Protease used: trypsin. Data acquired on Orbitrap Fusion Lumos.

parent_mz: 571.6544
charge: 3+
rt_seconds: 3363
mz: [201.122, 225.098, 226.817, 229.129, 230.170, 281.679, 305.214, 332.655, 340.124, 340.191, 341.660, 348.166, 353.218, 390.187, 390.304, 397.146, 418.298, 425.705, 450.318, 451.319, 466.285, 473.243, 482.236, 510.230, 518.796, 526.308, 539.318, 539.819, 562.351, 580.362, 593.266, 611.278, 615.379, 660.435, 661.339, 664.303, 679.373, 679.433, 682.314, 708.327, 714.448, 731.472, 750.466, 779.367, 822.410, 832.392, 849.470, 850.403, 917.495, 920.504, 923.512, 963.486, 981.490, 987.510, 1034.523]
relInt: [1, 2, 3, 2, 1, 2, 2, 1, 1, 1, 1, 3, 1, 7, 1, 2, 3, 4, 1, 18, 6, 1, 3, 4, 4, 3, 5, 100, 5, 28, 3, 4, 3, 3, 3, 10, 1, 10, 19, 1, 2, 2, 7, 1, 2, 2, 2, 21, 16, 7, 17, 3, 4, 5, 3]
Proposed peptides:
1) SHDGLTAPAIAVEK(+304.21)	high, 99%
Modifications: a TMTpro tag on K14 | Chemical formula: C69[13C]7H126N18[15N]2O24 | Theoretical neutral mass: 1711.9429 Da | Precursor error: -0.9 ppm | Bond coverage: 12 of 13 | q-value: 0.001 | Protein: Large ribosomal subunit protein bL32 (rpmF, Q6MLJ4) | Residues: 18-31 | Species: Bdellovibrio bacteriovorus | Measured neutral mass: 1711.941 Da | Order taken from the database: S1-H2
Identified fragments: y2 580.362, b9 850.403, b7 682.314, y1 451.319, b7-H2O 664.303, y3 679.433, y4 750.466, b8++ 390.187, y2-H2O 562.351, b9++ 425.705, b5 510.230, b6 611.278, b6-H2O 593.266, b10 963.486, a5 482.236, b11 1034.523, tag ion 305.214, y2-H2O++ 281.679, b9-H2O 832.392, b2 225.098, b4 397.146, a9 822.410, b3 340.124, b7-H2O++ 332.655, b10-H2O++ 473.243, internal APAI 353.218, b7++ 341.660, b8 779.367